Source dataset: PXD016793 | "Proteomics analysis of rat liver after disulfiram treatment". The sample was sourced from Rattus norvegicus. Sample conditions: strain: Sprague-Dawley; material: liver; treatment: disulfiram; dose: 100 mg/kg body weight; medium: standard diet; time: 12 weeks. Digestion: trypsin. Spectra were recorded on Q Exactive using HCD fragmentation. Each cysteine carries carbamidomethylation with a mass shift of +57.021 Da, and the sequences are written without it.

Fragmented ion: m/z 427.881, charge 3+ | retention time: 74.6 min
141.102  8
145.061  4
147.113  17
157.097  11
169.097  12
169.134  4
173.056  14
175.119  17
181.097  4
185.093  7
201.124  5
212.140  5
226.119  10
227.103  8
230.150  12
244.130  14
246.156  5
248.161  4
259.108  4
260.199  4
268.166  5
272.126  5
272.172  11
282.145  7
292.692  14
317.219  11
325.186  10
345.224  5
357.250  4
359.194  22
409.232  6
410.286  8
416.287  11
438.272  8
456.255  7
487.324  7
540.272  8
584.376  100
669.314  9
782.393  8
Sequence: SPSDILEMHPR (confident)
Chemical formula: C54H88N16O18S
Share of listed intensity explained: 22%
Backbone bonds with an ion: 8 of 10
Species: Rattus norvegicus
Observed mass: 1280.621 Da
Order taken from the database: S1-P2, D4-I5
Annotated peaks: a(2) at 157.097 | y(1) at 175.119 | b(2) at 185.093 | a(3) at 244.130 | b(3) at 272.126 | y(2) at 272.172 | y(3) at 409.232 | y(4) at 540.272 | y(5) at 669.314 | y(6) at 782.393